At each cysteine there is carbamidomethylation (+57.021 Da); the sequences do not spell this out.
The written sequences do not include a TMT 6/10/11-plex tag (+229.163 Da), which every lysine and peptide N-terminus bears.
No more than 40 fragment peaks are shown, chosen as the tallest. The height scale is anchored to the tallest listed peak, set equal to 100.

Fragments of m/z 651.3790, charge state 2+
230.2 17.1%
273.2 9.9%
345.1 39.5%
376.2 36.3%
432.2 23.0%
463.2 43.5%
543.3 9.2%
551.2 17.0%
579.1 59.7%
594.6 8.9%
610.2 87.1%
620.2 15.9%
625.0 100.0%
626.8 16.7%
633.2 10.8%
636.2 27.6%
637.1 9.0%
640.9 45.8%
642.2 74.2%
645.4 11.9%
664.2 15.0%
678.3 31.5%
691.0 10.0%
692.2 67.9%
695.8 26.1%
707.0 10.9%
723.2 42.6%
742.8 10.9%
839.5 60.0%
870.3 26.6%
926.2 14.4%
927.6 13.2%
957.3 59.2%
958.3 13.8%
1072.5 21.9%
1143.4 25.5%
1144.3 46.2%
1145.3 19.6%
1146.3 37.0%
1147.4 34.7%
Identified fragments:
mz,ion
376.2,y1
463.2,y2
610.2,y3
723.2,y4
870.3,y5
957.3,y6
345.1,b1
432.2,b2
579.1,b3
692.2,b4
839.5,b5
926.2,b6
551.2,a3
664.2,a4
642.2,parent-H2O^2+
958.3,y6 13C
Likeliest peptide: DSFIFSK
Match confidence: firm, 99%
Mods: only the fixed ones | Error: +0.1 ppm | Share of listed intensity explained: 54% | From protein: Mast/stem cell growth factor receptor Kit (Kit, P05532) | Measured neutral mass: 1300.743 Da

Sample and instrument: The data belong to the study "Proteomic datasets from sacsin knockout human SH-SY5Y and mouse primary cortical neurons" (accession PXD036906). Origin (species): Mus musculus. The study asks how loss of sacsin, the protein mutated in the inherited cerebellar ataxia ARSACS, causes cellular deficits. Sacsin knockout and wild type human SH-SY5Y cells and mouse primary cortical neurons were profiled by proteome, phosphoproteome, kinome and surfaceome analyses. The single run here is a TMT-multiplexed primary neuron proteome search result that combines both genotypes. Cleaved with trypsin. The method of fragmentation was CID. The fragment scans are low resolution (about ±0.5 m/z).